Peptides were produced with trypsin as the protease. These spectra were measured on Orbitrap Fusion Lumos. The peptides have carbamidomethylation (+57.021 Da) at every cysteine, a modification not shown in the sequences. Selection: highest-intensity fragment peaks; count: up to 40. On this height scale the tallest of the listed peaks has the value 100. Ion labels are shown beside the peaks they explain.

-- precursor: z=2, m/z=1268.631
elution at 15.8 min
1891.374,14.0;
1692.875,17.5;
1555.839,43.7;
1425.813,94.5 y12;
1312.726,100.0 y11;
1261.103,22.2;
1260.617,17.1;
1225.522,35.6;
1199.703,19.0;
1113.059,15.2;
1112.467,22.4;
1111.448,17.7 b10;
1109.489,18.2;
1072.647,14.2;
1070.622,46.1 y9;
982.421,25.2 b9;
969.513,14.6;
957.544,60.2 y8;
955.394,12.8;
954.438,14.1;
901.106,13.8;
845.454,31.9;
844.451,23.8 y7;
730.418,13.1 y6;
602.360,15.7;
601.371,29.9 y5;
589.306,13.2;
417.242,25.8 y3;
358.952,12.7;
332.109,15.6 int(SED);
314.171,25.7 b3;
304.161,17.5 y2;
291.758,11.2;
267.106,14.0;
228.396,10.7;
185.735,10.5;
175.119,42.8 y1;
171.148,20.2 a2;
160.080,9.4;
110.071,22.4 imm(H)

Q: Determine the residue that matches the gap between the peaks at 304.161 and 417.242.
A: Taking the difference yields 113.081, in agreement with leucine or isoleucine (L/I), residue mass 113.084.

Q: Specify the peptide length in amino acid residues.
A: Peptide length = 22 residues.

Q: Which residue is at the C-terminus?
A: R, arginine.

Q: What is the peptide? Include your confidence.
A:
* VVDASEDEHELNQLLNEALLER: 99%

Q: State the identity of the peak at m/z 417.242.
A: The signal at m/z 417.242 corresponds to y3, namely the last 3 residues (LER), charge 1+.

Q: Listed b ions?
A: b3, b9 and b10.

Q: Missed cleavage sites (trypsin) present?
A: It has none.

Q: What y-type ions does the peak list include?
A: y1, y2, y3, y5, y6, y7, y8, y9, y11 and y12.